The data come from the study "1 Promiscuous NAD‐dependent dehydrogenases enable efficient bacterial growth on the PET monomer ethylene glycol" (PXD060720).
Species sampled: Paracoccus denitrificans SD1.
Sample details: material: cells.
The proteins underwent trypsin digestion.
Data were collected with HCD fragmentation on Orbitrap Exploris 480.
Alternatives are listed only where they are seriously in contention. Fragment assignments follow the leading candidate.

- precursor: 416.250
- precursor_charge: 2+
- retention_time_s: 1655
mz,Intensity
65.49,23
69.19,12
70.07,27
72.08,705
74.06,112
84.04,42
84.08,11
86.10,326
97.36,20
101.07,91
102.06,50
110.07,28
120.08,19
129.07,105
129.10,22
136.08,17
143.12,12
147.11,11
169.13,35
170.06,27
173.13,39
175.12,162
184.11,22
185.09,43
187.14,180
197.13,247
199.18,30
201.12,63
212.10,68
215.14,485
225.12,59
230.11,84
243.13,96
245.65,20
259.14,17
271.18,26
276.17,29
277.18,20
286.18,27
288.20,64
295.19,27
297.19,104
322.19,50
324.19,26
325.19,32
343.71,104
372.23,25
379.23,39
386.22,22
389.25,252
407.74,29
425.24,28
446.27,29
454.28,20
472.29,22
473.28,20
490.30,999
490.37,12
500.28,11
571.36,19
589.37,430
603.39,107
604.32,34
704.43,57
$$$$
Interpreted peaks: 175.12 y1+; 288.20 y2+; 389.25 y3+; 490.30 y4+; 245.65 y4++; 589.37 y5+; 295.19 y5++; 243.13 b2+; 271.18 y2-NH3+; 372.23 y3-NH3+; 472.29 y4-H2O+; 571.36 y5-H2O+; 286.18 y5-H2O++; 225.12 b2-H2O+; 324.19 b3-H2O+; 425.24 b4-H2O+; 102.06 a1+; 215.14 a2+; 173.13 internal VT-CO; 201.12 internal VT; 72.08 immonium V; 74.06 immonium T; 84.04 immonium E-H2O; 86.10 immonium L/I
Suggested sequence: EIVTTIR (99%)
Formula: C36H66N10O12 | Calculated mass: 830.4862 Da | Species: Paracoccus denitrificans | Observed mass: 830.485 Da | Residues whose order the peaks leave open: E1-I2